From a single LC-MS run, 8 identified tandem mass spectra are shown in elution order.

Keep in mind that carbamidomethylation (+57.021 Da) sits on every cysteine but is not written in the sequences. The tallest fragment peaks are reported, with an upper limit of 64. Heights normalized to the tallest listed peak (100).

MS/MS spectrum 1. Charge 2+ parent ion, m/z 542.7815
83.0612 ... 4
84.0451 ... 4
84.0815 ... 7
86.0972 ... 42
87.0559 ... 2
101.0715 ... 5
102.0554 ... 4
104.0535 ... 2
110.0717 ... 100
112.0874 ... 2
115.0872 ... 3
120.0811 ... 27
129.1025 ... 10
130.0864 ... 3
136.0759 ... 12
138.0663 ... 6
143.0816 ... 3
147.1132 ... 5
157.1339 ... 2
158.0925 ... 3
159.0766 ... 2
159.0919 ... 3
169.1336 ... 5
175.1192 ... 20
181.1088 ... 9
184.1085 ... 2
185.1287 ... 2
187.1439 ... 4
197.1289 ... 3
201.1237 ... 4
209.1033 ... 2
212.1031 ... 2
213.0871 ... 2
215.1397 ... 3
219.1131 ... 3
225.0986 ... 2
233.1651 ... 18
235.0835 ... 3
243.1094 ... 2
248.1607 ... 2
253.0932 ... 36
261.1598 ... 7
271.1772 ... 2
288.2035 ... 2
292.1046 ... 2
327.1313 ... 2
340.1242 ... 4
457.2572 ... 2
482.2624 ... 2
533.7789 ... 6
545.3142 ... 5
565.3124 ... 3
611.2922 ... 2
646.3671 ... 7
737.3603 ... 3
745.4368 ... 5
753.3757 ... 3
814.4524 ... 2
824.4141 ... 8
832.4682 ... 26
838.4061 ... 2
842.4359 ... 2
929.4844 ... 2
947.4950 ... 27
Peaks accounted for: {"imm(H)": 110.0717, "imm(L/I)": 86.0972, "b2": 253.0932, "y8": 947.4950, "y7": 832.4682, "y1": 175.1192, "y5": 646.3671, "prec-H2O++": 533.7789, "y4": 545.3142, "y6": 745.4368, "b3": 340.1242, "VT internal": 201.1237, "imm(W)": 159.0919, "b2-H2O": 235.0835, "y1-NH3": 158.0925, "y2-NH3": 271.1772, "imm(R-NH3)": 112.0874, "y2": 288.2035, "y7-H2O": 814.4524, "y3-NH3": 457.2572, "a2": 225.0986, "y8-H2O": 929.4844}
Rank 1: HDSVTAWIR, firm
Monoisotopic mass: 1083.5461 Da
Explained intensity: 61%
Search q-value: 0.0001
Protein: Male sterility protein-like protein (MXAN_5469, Q1D161)
Position in protein: 284-292
Residues whose order the peaks leave open: A6-W7

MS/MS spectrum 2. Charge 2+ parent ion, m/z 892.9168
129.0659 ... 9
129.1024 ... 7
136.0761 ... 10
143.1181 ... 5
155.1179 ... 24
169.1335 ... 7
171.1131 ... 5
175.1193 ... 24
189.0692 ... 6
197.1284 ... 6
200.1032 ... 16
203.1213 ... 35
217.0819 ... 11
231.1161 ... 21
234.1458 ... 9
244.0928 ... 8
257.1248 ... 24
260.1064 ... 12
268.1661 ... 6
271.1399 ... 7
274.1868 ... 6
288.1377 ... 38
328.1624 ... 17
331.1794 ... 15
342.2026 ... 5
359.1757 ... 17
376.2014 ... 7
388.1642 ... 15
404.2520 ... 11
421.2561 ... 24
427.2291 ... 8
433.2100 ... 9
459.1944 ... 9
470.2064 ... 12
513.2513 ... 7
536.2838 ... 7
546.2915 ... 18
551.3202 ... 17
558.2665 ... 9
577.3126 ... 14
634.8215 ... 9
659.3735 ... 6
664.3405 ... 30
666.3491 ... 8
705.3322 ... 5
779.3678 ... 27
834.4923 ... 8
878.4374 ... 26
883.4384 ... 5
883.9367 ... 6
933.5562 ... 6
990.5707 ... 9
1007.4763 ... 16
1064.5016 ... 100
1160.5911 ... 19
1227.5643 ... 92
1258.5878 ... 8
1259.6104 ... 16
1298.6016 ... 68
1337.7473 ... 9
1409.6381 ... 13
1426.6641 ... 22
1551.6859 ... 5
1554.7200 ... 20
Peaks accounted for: {"y9": 1064.5016, "y10": 1227.5643, "y11": 1298.6016, "b3": 288.1377, "a2": 203.1213, "y5": 664.3405, "y6": 779.3678, "y7": 878.4374, "y1": 175.1193, "y3": 421.2561, "GAQ internal": 257.1248, "y12": 1426.6641, "b2": 231.1161, "y14": 1554.7200, "GAQA internal": 328.1624, "b4": 359.1757, "y8": 1007.4763, "AQ internal": 200.1032, "a4": 331.1794, "MGAQ internal": 388.1642, "y12-NH3": 1409.6381, "b5-NH3": 470.2064, "MGA internal": 260.1064, "imm(Y)": 136.0761, "GA internal": 129.0659, "b6": 558.2665, "DQ internal": 244.0928, "AQA internal": 271.1399, "y4": 536.2838, "y2": 274.1868, "MG internal": 189.0692}
Rank 1: VMGAQAYGEVDQDFVR, firm
Monoisotopic mass: 1783.8199 Da
Explained intensity: 71%
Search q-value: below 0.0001
Protein: Carbamoyltransferase family protein (MXAN_1288, Q1DCS8)
Position in protein: 190-205
Residues whose order the peaks leave open: V1-M2

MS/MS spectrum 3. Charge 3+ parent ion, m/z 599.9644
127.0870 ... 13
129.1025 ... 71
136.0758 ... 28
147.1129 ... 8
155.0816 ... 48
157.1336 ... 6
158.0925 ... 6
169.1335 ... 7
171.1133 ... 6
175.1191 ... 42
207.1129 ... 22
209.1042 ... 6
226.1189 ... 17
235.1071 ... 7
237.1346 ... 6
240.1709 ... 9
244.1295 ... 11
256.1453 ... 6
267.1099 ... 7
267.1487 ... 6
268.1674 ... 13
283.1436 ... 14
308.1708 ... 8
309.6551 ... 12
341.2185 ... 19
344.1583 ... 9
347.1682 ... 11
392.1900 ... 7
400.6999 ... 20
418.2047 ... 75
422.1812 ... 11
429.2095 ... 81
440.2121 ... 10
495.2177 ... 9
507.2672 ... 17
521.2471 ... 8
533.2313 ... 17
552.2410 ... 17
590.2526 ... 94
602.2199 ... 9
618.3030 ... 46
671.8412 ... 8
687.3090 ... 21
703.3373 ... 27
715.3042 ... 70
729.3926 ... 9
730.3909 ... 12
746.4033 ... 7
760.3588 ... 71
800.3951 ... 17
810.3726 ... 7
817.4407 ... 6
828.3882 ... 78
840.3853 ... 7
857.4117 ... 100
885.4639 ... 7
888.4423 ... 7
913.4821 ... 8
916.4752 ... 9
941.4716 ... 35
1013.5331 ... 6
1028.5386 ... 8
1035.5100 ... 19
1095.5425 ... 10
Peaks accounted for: {"y9": 857.4117, "y6": 590.2526, "y9++": 429.2095, "b7": 828.3882, "y4": 418.2047, "y8": 760.3588, "b6": 715.3042, "PG internal": 155.0816, "y1": 175.1191, "b8": 941.4716, "imm(Y)": 136.0758, "y7": 703.3373, "a6": 687.3090, "y5": 533.2313, "b5": 552.2410, "a7": 800.3951, "PG-CO internal": 127.0870, "LPG internal": 268.1674, "y3": 347.1682, "PGLGD internal": 440.2121, "b10": 1095.5425, "b4": 495.2177, "a8": 913.4821, "EH internal": 267.1099, "b7-H2O": 810.3726, "y9-NH3": 840.3853, "y1-NH3": 158.0925, "GL internal": 171.1133}
Rank 1: LDEHGYILPGLGDAGDR, firm
Monoisotopic mass: 1796.8693 Da
Explained intensity: 67%
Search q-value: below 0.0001
Protein: Uracil phosphoribosyltransferase (upp, Q1DG16)
Position in protein: 190-206
Residues whose order the peaks leave open: L1-H4, G15-D16
Looks chimeric with: DKSFFGTGLVAHVSMAKPVCSR, charge 4, m/z 599.31; its peaks: b2 244.1295, y3 422.1812, y4 521.2471, y5 618.3030, y9 1035.5100

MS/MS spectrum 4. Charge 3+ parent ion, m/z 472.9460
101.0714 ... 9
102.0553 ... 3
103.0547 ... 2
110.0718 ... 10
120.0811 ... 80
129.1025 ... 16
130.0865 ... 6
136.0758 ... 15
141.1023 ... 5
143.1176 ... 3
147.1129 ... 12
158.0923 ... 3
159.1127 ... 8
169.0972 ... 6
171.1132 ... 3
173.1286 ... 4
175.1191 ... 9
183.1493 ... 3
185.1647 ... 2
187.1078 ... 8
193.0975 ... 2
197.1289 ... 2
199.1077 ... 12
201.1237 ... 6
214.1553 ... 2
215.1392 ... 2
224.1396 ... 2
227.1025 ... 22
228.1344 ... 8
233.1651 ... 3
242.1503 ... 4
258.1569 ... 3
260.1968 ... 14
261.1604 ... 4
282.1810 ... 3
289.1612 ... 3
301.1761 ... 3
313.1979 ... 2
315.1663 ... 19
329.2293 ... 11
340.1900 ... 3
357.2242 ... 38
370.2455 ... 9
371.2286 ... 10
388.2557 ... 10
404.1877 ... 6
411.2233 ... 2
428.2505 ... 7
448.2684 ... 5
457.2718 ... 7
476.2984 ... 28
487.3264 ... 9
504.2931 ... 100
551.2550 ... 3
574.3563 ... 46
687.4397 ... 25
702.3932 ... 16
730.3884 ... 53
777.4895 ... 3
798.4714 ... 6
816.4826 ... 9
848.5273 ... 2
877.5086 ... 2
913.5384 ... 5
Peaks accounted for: {"b4": 504.2931, "imm(F)": 120.0811, "b6": 730.3884, "y5": 574.3563, "b3": 357.2242, "a4": 476.2984, "y6": 687.4397, "PE internal": 227.1025, "SVQ internal": 315.1663, "y1-H2O": 129.1025, "a6": 702.3932, "y2": 260.1968, "PE-CO internal": 199.1077, "y1": 147.1129, "a3": 329.2293, "y3": 388.2557, "y3-NH3": 371.2286, "y4": 487.3264, "y7": 816.4826, "imm(Q)": 101.0714, "y3-H2O": 370.2455, "VQ internal": 228.1344, "SV-CO internal": 159.1127, "SV internal": 187.1078, "y8++": 457.2718, "ISVQ internal": 428.2505, "y1-NH3": 130.0865, "SV-H2O internal": 169.0972, "TV internal": 201.1237, "y7-H2O": 798.4714, "y8": 913.5384, "y8-H2O++": 448.2684, "QL internal": 242.1503, "TV-CO internal": 173.1286, "b5++": 301.1761, "imm(E)": 102.0553, "b2": 258.1569, "QL-CO internal": 214.1553}
Rank 1: RTVFPEISVQLK, firm
Monoisotopic mass: 1415.8136 Da
Explained intensity: 87%
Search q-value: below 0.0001
Protein: Small ribosomal subunit protein uS8 (rpsH, Q1D761)
Position in protein: 60-71
Residues whose order the peaks leave open: R1-T2

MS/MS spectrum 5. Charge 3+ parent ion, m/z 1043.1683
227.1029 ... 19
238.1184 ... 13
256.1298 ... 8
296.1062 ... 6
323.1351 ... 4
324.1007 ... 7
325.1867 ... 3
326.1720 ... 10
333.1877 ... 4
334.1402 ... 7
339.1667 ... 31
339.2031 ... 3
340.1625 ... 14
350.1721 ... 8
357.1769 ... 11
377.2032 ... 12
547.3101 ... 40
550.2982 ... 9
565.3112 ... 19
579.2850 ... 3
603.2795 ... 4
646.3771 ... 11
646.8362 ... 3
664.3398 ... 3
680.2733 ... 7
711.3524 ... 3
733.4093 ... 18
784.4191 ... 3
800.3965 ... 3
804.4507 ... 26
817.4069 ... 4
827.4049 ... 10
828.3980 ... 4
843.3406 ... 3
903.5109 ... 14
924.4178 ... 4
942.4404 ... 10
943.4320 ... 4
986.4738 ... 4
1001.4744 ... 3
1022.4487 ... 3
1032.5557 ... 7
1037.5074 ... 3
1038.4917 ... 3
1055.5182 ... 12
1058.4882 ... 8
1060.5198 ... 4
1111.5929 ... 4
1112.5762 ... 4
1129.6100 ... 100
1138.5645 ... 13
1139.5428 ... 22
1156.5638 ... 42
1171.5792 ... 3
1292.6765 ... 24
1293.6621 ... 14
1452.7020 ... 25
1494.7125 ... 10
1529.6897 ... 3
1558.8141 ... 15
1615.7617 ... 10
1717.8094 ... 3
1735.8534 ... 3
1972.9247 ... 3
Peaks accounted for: {"y11": 1129.6100, "b10": 1156.5638, "y5": 547.3101, "y8": 804.4507, "y13": 1452.7020, "y12": 1292.6765, "b10-NH3": 1139.5428, "y11++": 565.3112, "PE internal": 227.1029, "y7": 733.4093, "b3": 340.1625, "y9": 903.5109, "b10-H2O": 1138.5645, "PSA-H2O internal": 238.1184, "y3": 377.2032, "b9": 1055.5182, "y6": 646.3771, "TPSA internal": 357.1769, "PEV internal": 326.1720, "b14-H2O": 1494.7125, "b7": 827.4049, "b8": 942.4404, "y14": 1615.7617, "b5": 550.2982, "PSA internal": 256.1298, "YC internal": 324.1007, "PSATYC internal": 680.2733, "y10": 1032.5557, "YC-CO internal": 296.1062, "y11-H2O": 1111.5929, "b3-NH3": 323.1351, "y18++": 986.4738, "y11-NH3": 1112.5762, "PINYD internal": 603.2795, "b8-H2O": 924.4178, "b6": 664.3398, "PIN internal": 325.1867, "b9-NH3": 1038.4917, "y12++": 646.8362, "QPI internal": 339.2031, "prec-NH3+++": 1037.5074}
Rank 1: NPQPINYDLTPSATYCYPEVASVGLTEK, firm
Monoisotopic mass: 3126.4856 Da
Explained intensity: 80%
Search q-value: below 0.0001
Protein: Dihydrolipoyl dehydrogenase (lpdA, Q1D4M9)
Position in protein: 337-364
Residues whose order the peaks leave open: N1-Q3, P4-I5, P11-T14, G24-L25, T26-K28

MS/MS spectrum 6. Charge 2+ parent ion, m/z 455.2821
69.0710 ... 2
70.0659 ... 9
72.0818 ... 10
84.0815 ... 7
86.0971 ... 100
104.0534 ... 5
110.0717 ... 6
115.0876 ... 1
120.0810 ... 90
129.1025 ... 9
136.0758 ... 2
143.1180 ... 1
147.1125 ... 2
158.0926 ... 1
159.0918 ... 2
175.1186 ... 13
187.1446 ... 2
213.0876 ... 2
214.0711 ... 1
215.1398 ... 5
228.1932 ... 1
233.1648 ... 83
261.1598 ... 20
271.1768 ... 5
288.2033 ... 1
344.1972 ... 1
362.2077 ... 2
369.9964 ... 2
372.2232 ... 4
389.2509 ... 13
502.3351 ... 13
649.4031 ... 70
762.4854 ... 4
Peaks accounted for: {"imm(L/I)": 86.0971, "imm(F)": 120.0810, "a2": 233.1648, "y5": 649.4031, "b2": 261.1598, "y4": 502.3351, "y1": 175.1186, "y3": 389.2509, "IT internal": 215.1398, "y2-NH3": 271.1768, "y6": 762.4854, "y3-NH3": 372.2232, "FIT internal": 362.2077, "IT-CO internal": 187.1446, "y2": 288.2033, "FIT-H2O internal": 344.1972, "y1-NH3": 158.0926}
Rank 1: FIFITLR, firm
Monoisotopic mass: 908.5484 Da
Explained intensity: 87%
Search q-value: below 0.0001
Protein: Outer membrane protein assembly factor BamA (MXAN_4728, Q1D383)
Position in protein: 230-236
Residues whose order the peaks leave open: none

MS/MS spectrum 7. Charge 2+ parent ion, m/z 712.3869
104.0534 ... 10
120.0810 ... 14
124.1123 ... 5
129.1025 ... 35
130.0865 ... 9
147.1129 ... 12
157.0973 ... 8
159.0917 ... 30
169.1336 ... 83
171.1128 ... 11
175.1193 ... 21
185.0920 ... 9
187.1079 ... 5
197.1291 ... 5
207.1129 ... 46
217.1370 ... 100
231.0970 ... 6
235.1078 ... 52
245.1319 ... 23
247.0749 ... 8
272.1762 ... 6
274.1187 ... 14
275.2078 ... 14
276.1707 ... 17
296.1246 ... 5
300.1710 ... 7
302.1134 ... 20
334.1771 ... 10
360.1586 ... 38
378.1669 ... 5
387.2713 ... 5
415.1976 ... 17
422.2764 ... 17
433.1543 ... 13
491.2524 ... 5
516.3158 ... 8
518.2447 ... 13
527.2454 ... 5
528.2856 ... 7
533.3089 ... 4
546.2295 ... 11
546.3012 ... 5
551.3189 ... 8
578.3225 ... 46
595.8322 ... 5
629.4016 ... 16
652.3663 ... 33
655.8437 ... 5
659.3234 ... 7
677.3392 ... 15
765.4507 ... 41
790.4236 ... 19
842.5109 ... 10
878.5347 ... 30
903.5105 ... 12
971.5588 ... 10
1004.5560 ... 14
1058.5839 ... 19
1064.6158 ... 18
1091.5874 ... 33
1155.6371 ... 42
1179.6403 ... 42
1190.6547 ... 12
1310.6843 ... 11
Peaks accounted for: {"a2": 217.1370, "y9": 1179.6403, "y6": 765.4507, "b3": 360.1586, "y1-H2O": 129.1025, "y5": 652.3663, "imm(W)": 159.0917, "y7": 878.5347, "b2": 245.1319, "DW internal": 302.1134, "y8": 1064.6158, "DWL internal": 415.1976, "FK internal": 276.1707, "y3": 422.2764, "y2": 275.2078, "DW-CO internal": 274.1187, "imm(F)": 120.0810, "MDW internal": 433.1543, "y1": 147.1129, "y10": 1310.6843, "imm(M)": 104.0534, "y1-NH3": 130.0865, "y4": 551.3189, "MD internal": 247.0749, "DWLI internal": 528.2856, "b5": 659.3234, "WL internal": 300.1710, "WL-CO internal": 272.1762, "TE internal": 231.0970, "TEF internal": 378.1669, "y10++": 655.8437, "ITEF internal": 491.2524, "y4-H2O": 533.3089}
Rank 1: IMDWLITEFKK, firm
Monoisotopic mass: 1422.7581 Da
Explained intensity: 53%
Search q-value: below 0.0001
Protein: Chaperone protein DnaK (dnaK, A0AAE6KSK2)
Position in protein: 229-239
Residues whose order the peaks leave open: none
Looks chimeric with: LGVPSENVLEVLR, charge 2, m/z 712.91; its peaks: b2 171.1128, y1 175.1193, y3 387.2713, y4 516.3158, y5 629.4016, y7 842.5109, y8 971.5588, y9 1058.5839, y10 1155.6371

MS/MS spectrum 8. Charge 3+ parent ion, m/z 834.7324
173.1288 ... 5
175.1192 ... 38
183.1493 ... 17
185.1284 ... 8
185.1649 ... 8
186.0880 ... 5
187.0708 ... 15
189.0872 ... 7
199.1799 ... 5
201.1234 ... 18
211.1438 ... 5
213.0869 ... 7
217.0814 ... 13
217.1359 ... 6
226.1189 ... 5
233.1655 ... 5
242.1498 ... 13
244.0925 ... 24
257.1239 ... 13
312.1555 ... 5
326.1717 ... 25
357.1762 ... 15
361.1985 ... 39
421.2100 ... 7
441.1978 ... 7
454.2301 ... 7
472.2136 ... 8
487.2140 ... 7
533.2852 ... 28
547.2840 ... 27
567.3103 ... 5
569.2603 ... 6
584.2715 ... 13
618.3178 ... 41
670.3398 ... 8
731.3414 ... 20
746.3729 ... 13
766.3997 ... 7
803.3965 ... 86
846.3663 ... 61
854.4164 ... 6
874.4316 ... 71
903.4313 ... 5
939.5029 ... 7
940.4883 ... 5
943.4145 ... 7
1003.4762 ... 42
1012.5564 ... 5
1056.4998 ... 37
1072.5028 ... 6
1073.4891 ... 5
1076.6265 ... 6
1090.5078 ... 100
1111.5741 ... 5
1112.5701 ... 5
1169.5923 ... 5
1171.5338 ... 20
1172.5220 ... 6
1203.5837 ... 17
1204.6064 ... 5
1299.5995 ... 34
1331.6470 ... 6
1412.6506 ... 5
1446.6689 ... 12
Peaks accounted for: {"y9": 1090.5078, "y6": 803.3965, "y7": 874.4316, "b6": 846.3663, "y8": 1003.4762, "y4": 618.3178, "y2": 361.1985, "y1": 175.1192, "b8": 1056.4998, "b10": 1299.5995, "y3": 547.2840, "DPI internal": 326.1717, "DQ internal": 244.0925, "b9": 1171.5338, "b5": 731.3414, "LS internal": 201.1234, "y10": 1203.5837, "PI-CO internal": 183.1493, "IDQ internal": 357.1762, "b4": 584.2715, "QL internal": 242.1498, "SE internal": 217.0814, "y5": 746.3729, "AGQ internal": 257.1239, "y12": 1446.6689, "b7++": 472.2136, "PIDQ internal": 454.2301, "DP internal": 213.0869, "SE-CO internal": 189.0872, "b7": 943.4145, "b3": 421.2100, "DPID internal": 441.1978, "y9-H2O": 1072.5028, "y11": 1331.6470, "LS-CO internal": 173.1288, "y9-NH3": 1073.4891, "PIDQL internal": 567.3103, "PI internal": 211.1438, "GQ internal": 186.0880}
Rank 1: KYEYFDPIDQLSEAGQAWWR, firm
Monoisotopic mass: 2501.1652 Da
Explained intensity: 83%
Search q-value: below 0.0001
Protein: L-lysine 2,3-aminomutase (MXAN_4699, Q1D3A8)
Position in protein: 431-450
Residues whose order the peaks leave open: K1-E3

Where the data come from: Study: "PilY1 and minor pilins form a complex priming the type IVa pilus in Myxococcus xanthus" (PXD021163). Taxonomy: Myxococcus xanthus DK 1622. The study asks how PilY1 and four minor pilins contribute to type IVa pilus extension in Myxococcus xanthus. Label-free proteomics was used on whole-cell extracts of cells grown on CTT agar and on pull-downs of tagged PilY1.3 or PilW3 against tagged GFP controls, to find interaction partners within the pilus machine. The sample: strain: DK1622 derivative. Proteins were digested with trypsin. Measured on Q Exactive.